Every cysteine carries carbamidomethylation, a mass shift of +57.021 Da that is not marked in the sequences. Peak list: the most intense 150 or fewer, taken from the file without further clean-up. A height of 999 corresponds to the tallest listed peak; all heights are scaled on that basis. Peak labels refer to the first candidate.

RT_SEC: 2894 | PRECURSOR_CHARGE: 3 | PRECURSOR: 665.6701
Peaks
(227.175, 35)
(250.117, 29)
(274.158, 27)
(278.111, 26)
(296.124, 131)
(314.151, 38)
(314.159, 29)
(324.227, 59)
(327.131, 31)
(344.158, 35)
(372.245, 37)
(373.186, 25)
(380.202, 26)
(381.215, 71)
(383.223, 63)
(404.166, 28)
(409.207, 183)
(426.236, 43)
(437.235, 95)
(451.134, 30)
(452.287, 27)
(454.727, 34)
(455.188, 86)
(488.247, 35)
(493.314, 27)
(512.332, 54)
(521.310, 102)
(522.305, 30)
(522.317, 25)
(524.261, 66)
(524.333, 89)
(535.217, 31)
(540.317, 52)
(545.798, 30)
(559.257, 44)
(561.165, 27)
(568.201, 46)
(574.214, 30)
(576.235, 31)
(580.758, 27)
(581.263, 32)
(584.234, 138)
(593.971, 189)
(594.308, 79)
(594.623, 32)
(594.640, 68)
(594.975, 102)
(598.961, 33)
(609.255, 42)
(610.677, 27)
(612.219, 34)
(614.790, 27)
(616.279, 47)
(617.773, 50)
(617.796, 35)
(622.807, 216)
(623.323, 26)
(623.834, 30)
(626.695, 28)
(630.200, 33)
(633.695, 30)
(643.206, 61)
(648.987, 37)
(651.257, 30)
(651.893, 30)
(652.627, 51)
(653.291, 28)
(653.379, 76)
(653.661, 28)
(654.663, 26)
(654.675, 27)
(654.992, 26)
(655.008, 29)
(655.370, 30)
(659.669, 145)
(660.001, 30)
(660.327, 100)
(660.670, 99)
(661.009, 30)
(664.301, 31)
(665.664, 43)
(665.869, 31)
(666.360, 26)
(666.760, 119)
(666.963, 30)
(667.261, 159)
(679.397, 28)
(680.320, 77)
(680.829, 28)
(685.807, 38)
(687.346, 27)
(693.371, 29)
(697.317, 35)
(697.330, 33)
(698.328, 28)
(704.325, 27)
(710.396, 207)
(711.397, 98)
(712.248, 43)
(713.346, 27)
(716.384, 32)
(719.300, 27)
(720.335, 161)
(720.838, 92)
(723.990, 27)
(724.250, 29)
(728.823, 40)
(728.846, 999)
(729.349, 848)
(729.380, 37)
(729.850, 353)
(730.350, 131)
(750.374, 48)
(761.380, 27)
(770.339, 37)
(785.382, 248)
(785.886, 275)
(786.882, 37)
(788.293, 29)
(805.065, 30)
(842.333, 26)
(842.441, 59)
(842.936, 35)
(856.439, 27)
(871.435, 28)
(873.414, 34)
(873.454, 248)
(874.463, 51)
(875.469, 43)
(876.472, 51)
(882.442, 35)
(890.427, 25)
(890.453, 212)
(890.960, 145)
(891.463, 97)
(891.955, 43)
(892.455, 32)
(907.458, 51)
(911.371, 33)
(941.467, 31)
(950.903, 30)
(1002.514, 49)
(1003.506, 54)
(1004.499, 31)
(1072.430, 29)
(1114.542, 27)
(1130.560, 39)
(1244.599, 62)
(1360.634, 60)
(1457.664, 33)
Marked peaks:
int(LL): 227.18
b3-NH3: 296.12
int(PLL): 324.23
int(PDN): 327.13
b4-NH3: 409.21
b4: 426.24
y7(2+): 437.24
int(PDNQ): 455.19
b5-H2O: 521.31
b5-H2O iso1: 522.32
y4: 524.33
int(NQEY): 535.22
int(PDNQE): 584.23
y15(3+): 593.97
y15(3+) iso1: 594.31
y15(3+) iso2: 594.64
y15(3+) iso3: 594.98
y10(2+): 622.81
y5: 653.38
precursor-H2O(3+): 659.67
precursor-H2O(3+) iso1: 660.00
y11(2+): 680.32
y6-NH3: 693.37
y6: 710.40
y6 iso1: 711.40
y12-NH3(2+): 720.34
y12-NH3(2+) iso1: 720.84
y12(2+): 728.85
y12(2+) iso1: 729.35
y12(2+) iso2: 729.85
y12(2+) iso3: 730.35
y13(2+): 785.38
y13(2+) iso1: 785.89
y7-NH3: 856.44
y7: 873.45
y7 iso1: 874.46
y7 iso2: 875.47
y15(2+): 890.45
y15(2+) iso1: 890.96
y15(2+) iso2: 891.46
y8: 1002.51
y9: 1130.56
y10: 1244.60
Proposed peptides:
1) QSPLLPDNQEYGEHLVR [99%]
Chemical formula: C87H135N25O29
Error: +1.4 ppm
Explained intensity: 61%
Bond coverage: 11 of 16
Termini: one end was not made by the enzyme

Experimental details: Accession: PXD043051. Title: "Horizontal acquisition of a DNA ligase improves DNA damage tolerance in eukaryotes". Derived from Adineta vaga. Experimental condition: material: whole animal soluble protein extract. The protein sample was treated with trypsin for digestion. MS/MS acquired on timsTOF Pro.